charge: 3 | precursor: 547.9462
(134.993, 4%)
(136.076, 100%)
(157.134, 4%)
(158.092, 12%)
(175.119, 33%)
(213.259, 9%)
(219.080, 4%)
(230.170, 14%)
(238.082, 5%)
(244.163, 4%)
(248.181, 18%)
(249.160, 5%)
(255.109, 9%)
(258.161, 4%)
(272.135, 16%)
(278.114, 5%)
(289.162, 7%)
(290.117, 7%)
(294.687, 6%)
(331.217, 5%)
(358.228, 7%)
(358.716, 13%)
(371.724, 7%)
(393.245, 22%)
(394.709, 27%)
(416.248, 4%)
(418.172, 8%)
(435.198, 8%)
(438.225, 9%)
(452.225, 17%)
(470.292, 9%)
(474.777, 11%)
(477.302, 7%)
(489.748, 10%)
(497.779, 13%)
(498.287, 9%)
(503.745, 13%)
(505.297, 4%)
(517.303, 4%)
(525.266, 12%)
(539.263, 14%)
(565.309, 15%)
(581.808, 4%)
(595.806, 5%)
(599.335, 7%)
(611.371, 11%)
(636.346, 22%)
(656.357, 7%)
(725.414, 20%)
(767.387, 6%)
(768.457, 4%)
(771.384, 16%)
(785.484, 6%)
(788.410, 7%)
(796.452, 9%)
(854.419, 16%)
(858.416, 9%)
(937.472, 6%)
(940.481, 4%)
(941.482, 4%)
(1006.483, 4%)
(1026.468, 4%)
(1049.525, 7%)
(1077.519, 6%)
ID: [+229.1629]-TREGDSMALYNR
Estimated confidence: 0.99
Lower-ranked matches: -
Modifications: a TMT 6/10/11-plex tag on the N-terminus
Molecular formula: C65[13C]4H113N20[15N]O23S
Monoisotopic mass: 1640.8143 Da
Mass error: +1.5 ppm
Intensity explained: 63%
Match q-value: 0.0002
Source protein: Ryanodine receptor 2 (Ryr2, E9Q401)
Protein positions: 2791-2802
Species: Mus musculus
Precursor neutral mass: 1640.817 Da
Order taken from the database: G4-D5
Peak identities: 136.076 imm(Y), 158.092 y1-NH3, 175.119 y1, 219.080 internal-SM, 230.170 cleaved tag, 244.163 b2++, 272.135 y2-NH3, 278.114 internal-YN, 289.162 y2, 290.117 internal-SMA, 331.217 b1, 394.709 b5++, 435.198 y3-NH3, 438.225 b6++, 452.225 y3, 470.292 b2-NH3, 503.745 b7++, 539.263 b8++, 565.309 y4, 595.806 b9++, 599.335 b3-NH3, 636.346 y5, 656.357 b4-NH3, 767.387 y6, 771.384 b5-NH3, 788.410 b5, 854.419 y7, 858.416 b6-NH3, 1006.483 b7, 1026.468 y9, 1049.525 a8, 1077.519 b8

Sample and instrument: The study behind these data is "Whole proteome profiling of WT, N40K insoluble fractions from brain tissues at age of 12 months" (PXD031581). The sample under study is from Mus musculus. Sample details: run type: fraction series; material: hippocampus; time: 12 months of age; extract: RIPA-insoluble fraction (8 M urea, 2% SDS); tmt mix: wild type and N40K transgenic; fraction: 30. The peptides result from digestion with trypsin. The measurements used Q Exactive HF as the mass spectrometer and HCD for fragmentation.